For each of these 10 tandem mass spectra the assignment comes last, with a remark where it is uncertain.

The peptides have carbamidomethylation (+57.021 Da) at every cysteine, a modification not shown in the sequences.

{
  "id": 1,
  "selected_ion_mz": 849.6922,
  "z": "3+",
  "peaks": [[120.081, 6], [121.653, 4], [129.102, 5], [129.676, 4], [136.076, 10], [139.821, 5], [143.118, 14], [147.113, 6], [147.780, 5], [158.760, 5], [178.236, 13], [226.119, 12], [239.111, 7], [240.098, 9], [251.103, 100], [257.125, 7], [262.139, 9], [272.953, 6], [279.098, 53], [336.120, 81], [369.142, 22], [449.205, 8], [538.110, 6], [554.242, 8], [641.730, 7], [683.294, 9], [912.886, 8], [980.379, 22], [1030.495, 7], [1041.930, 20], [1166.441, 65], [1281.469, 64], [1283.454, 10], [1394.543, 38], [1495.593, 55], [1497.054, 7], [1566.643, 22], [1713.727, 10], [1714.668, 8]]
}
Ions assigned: a_2 = 251.10, b_3 = 336.12, y_9 = 1166.44, y_10 = 1281.47, y_12 = 1495.59, b_2 = 279.10, y_11 = 1394.54, y_13 = 1566.64, y_7 = 980.38, y_14 = 1713.73, Y immonium = 136.08, y_2 = 262.14, y_5 = 683.29, y_15-H2O++ = 912.89, y_4 = 554.24, b_4 = 449.21, internal-QQ = 257.13, y_1 = 147.11, F immonium = 120.08, y_1-H2O = 129.10
Leading candidate: DYGLQQEFATLDGECHEYEDK
P(correct): 99%
Also possible: -

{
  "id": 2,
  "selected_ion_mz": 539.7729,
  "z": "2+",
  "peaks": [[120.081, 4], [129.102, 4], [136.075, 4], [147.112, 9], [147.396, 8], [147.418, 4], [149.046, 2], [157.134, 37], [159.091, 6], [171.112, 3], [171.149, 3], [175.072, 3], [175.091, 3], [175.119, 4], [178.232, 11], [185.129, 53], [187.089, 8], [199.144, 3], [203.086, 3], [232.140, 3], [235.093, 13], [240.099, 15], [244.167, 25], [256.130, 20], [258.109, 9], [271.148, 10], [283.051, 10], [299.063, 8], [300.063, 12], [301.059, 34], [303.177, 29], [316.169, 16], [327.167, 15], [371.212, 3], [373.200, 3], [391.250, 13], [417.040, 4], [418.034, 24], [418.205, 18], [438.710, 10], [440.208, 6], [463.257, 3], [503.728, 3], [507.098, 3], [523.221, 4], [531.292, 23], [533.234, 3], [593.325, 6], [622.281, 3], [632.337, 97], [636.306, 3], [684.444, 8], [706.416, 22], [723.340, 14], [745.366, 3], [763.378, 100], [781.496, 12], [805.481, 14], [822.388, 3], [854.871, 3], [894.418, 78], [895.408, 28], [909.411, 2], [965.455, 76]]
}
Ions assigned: y_7 = 763.38, y_6 = 632.34, y_8 = 894.42, y_9 = 965.46, b_2 = 185.13, a_2 = 157.13, y_3 = 303.18, y_5 = 531.29, y_4 = 418.21, b_3 = 316.17, y_8-H2O++ = 438.71, y_1 = 175.12, y_7-H2O = 745.37, internal-AM = 203.09, y_2 = 232.14, internal-AM-CO = 175.09
Leading candidate: IAMMTLDAGR
P(correct): 99%
Also possible: -

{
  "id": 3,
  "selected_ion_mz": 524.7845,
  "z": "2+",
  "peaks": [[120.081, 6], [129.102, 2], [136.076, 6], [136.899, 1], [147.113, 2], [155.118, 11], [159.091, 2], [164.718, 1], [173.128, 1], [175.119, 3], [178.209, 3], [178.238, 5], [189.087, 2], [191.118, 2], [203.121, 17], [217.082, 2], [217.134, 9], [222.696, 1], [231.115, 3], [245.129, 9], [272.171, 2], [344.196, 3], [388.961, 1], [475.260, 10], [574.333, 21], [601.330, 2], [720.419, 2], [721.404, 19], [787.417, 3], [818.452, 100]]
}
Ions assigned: y_7 = 818.45, y_5 = 574.33, y_6 = 721.40, a_2 = 203.12, y_4 = 475.26, internal-PF-CO = 217.13, internal-PF = 245.13, F immonium = 120.08, y_1 = 175.12, internal-PFV = 344.20, b_2 = 231.12
Leading candidate: VMPFVQATR
P(correct): 98%
Also possible: -

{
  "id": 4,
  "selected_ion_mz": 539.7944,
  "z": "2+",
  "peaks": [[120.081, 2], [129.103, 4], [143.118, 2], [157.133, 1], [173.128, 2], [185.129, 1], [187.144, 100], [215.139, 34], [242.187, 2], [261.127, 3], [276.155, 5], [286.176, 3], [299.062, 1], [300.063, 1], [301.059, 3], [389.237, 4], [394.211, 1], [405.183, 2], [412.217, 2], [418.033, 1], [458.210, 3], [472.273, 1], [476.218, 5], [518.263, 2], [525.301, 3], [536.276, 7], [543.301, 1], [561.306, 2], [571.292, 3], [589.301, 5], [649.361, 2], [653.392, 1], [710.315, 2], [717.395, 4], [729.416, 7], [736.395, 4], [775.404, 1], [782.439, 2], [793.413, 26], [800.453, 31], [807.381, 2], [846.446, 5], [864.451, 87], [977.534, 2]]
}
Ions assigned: a_2 = 187.14, y_8 = 864.45, b_2 = 215.14, y_8-CH4SO = 800.45, y_7 = 793.41, y_7-CH4SO = 729.42, y_4 = 536.28, y_2 = 276.16, y_8-H2O = 846.45, y_3 = 389.24, y_6 = 736.40, b_3 = 286.18, b_6-H2O = 525.30, internal-IM(+15.99) = 261.13, y_4-H2O = 518.26, b_5-H2O = 412.22, y_5 = 649.36, internal-GSIM(+15.99) = 405.18, internal-LK = 242.19, y_9 = 977.53, y_7-H2O = 775.40, internal-LA = 185.13, internal-LA-CO = 157.13
Leading candidate: TLAGSIM(+15.99)LKE
P(correct): 99%
Also possible: -

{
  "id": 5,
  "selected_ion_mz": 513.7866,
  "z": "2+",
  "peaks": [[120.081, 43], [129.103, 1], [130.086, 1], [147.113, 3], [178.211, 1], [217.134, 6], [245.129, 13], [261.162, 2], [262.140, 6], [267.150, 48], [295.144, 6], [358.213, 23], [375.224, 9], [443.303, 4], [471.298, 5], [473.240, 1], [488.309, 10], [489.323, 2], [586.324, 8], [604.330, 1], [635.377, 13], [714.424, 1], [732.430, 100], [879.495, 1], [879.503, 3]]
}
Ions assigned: y_6 = 732.43, a_2 = 267.15, F immonium = 120.08, internal-PFL = 358.21, y_5 = 635.38, internal-FP = 245.13, y_4 = 488.31, y_3 = 375.22, internal-PFLID = 586.32, internal-FP-CO = 217.13, y_2 = 262.14, b_2 = 295.14, internal-PFLI = 471.30, y_1 = 147.11, internal-FL = 261.16, y_6-H2O = 714.42, y_1-H2O = 129.10, y_7 = 879.50, y_1-NH3 = 130.09
Leading candidate: FFPFLIDK
P(correct): 99%
Also possible: -

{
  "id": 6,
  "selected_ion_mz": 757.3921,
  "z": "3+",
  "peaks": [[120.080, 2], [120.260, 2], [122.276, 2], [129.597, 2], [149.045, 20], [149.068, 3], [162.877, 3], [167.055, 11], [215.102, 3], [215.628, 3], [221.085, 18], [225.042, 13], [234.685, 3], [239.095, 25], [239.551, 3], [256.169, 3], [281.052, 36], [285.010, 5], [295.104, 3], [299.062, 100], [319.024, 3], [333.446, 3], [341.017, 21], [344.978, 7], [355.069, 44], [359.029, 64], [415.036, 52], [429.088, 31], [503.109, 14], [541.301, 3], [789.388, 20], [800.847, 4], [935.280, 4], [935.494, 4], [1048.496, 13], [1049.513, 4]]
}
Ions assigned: y_8 = 789.39, y_11 = 1048.50, b_6 = 541.30, b_2 = 215.10
Leading candidate: VDLAAALASPDVVSTASSASNAPR
P(correct): 60%
Also possible: something else, 40%

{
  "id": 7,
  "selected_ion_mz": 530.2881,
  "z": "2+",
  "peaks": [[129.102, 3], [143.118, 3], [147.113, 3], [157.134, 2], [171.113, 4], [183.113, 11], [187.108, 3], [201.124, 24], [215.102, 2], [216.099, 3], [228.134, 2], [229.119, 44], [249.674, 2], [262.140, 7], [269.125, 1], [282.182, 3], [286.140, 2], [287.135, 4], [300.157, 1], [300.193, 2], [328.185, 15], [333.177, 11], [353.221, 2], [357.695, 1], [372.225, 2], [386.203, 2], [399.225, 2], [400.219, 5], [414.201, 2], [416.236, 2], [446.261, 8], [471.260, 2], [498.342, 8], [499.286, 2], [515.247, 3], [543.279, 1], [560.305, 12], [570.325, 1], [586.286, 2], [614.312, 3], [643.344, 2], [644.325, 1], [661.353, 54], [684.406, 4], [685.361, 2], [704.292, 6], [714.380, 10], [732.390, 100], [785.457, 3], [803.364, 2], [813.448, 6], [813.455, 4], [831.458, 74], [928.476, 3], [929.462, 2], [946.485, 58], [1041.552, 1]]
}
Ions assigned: y_7 = 732.39, y_8 = 831.46, y_9 = 946.49, y_6 = 661.35, b_2 = 229.12, a_2 = 201.12, b_3 = 328.19, y_5 = 560.31, y_3 = 333.18, y_7-H2O = 714.38, y_4 = 446.26, y_2 = 262.14, y_8-H2O = 813.45, internal-ATNL = 400.22, internal-VA = 171.11, internal-ATN = 287.14, internal-DV-CO = 187.11, internal-VA-CO = 143.12, y_9-H2O = 928.48, y_1 = 147.11, y_1-H2O = 129.10, internal-TN = 216.10, b_6 = 614.31, y_9-NH3 = 929.46, internal-DV = 215.10, b_4 = 399.23, internal-NL = 228.13, internal-DVA = 286.14, internal-VATN = 386.20, a_3 = 300.19, y_8++ = 416.24, internal-NLAD = 414.20, y_6-H2O = 643.34, y_7-H2O++ = 357.70, y_5-NH3 = 543.28, internal-LAD = 300.16, internal-ATN-H2O = 269.13, y_6-NH3 = 644.33
Leading candidate: LDVATNLADK
P(correct): 99%
Also possible: -

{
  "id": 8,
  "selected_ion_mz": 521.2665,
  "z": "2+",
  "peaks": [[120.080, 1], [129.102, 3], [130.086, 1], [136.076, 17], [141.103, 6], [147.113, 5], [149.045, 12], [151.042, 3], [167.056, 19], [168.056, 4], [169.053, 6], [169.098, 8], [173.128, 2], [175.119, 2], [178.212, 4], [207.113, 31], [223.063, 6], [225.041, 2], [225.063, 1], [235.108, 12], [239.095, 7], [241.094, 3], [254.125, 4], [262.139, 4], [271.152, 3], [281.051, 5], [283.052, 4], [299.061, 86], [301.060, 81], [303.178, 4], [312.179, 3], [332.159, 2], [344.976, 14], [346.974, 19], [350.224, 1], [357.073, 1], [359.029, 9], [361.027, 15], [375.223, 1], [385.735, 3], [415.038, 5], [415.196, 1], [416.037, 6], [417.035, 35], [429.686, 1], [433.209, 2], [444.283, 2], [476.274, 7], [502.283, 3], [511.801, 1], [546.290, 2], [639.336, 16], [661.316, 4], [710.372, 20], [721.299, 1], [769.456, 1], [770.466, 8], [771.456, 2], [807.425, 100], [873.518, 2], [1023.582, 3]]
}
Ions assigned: y_7 = 807.43, a_2 = 207.11, y_6 = 710.37, Y immonium = 136.08, y_5 = 639.34, b_2 = 235.11, y_4 = 476.27, y_1 = 147.11, internal-PAYTLD = 661.32, y_2 = 262.14, y_1-H2O = 129.10, internal-PAYT = 433.21, b_3 = 332.16, internal-PAYTL = 546.29, y_1-NH3 = 130.09, y_3 = 375.22
Leading candidate: AYPAYTLDK
P(correct): 99%
Also possible: -

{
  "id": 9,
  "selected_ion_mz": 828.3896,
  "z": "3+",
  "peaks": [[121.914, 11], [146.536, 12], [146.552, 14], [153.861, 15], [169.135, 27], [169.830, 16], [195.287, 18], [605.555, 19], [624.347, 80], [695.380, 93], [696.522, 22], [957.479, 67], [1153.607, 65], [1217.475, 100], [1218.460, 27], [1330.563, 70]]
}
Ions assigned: b_11 = 1217.48, y_7 = 695.38, y_6 = 624.35, b_12 = 1330.56, y_9 = 957.48, y_11 = 1153.61
Leading candidate: NDSNAQRNDSDLPVFDAPSPAPR
P(correct): 60%
Also possible: something else, 40%

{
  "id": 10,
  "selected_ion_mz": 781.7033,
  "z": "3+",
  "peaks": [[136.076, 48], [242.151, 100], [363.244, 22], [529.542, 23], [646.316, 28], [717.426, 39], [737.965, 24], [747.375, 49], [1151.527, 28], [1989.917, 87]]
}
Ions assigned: b_2 = 242.15, y_6 = 747.38, Y immonium = 136.08, y_5 = 646.32
Leading candidate: LQQDLETYTTSSTQTQEQNK
P(correct): 60%
Also possible: something else, 40%

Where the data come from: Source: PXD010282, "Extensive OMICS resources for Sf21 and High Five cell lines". The study's record names Spodoptera frugiperda and Trichoplusia ni. Proteolysis: trypsin. Charge deconvolution was applied to those fragments whose charge was readable.